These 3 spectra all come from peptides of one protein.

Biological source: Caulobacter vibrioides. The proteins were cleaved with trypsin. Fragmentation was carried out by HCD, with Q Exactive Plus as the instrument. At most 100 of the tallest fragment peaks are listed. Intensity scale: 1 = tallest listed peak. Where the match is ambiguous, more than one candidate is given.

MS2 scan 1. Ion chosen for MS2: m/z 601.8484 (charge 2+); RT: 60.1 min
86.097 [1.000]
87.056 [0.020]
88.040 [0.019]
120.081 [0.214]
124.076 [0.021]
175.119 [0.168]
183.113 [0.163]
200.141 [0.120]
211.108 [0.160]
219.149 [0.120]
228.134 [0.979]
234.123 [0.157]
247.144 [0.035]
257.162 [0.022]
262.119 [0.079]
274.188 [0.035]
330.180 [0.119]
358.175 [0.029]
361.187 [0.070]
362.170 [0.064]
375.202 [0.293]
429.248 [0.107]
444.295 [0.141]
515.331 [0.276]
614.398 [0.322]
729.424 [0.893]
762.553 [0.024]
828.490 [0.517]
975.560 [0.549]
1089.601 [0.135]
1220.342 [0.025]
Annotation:
175.119	y1 +R
274.188	y2 +V
444.295	y4 +GL
515.331	y5 +A
614.398	y6 +V
729.424	y7 +D
828.490	y8 +V
975.560	y9 +F
1089.601	y10 +N
228.134	b2 +IN
375.202	b3 +F
257.162	y2-NH3
211.108	b2-NH3
358.175	b3-NH3
200.141	a2
219.149	int. FV-CO
234.123	int. NF-CO
247.144	int. FV
262.119	int. NF
361.187	int. NFV
362.170	int. FVD
86.097	imm. L/I
87.056	imm. N
88.040	imm. D
120.081	imm. F
Top hit: INFVDVAGLVR
Est. probability: 0.99

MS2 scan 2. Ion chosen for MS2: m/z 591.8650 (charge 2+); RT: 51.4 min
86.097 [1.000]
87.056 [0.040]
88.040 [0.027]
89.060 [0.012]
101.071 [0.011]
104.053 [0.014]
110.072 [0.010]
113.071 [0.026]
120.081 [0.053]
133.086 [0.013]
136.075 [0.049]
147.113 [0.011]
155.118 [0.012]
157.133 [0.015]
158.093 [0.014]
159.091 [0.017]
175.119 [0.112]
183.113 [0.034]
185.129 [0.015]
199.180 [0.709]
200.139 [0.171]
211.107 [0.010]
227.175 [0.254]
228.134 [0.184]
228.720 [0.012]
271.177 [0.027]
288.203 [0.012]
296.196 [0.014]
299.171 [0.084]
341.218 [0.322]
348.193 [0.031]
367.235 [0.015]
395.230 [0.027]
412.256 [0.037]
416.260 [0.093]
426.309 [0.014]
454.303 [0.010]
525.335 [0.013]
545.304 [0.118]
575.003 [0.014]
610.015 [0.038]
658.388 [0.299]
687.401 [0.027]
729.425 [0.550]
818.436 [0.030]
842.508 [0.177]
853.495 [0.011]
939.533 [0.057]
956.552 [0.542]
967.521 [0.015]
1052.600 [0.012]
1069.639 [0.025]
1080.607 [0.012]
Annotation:
175.119	y1 +R
288.203	y2 +L
416.260	y3 +Q
545.304	y4 +E
658.388	y5 +L
729.425	y6 +A
842.508	y7 +L
956.552	y8 +N
1069.639	y9 +I
227.175	b2 +LI
341.218	b3 +N
454.303	b4 +L
525.335	b5 +A
158.093	y1-NH3
271.177	y2-NH3
939.533	y8-NH3
1052.600	y9-NH3
199.180	a2
426.309	a4
157.133	int. LA-CO
185.129	int. LA
200.139	int. IN-CO
228.134	int. IN
299.171	int. NLA
412.256	int. INLA
86.097	imm. L/I
87.056	imm. N
101.071	imm. Q
Top hit: LINLALEQLR
Est. probability: 0.99

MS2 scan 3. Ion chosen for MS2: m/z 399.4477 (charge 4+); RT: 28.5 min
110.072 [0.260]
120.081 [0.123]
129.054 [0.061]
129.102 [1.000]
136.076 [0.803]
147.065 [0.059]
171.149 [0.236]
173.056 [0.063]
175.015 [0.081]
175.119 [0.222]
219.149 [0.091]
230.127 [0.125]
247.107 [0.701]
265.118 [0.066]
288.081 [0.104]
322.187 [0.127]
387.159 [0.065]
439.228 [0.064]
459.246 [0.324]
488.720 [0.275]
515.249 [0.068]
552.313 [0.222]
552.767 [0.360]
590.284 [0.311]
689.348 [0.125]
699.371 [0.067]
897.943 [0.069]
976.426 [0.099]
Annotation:
175.119	y1 +R
322.187	y2 +F
459.246	y3 +H
230.127	y3++
590.284	y4 +M
689.348	y5 +V
976.426	y8 +DGD
488.720	y8++
552.767	y9++ +K
265.118	a2
173.056	int. DG
288.081	int. DGD
110.072	imm. H
120.081	imm. F
136.076	imm. Y
Top hit: EYVVKDGDVMHFR
Est. probability: 0.99

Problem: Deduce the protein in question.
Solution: Ribosome-binding ATPase YchF (ychF, A0A0H3C709).

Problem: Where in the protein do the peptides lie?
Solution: INFVDVAGLVR (69-79), LINLALEQLR (166-175), EYVVKDGDVMHFR (351-363).

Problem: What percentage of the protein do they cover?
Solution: The peptides include 34 of the 366 residues of the protein (9%).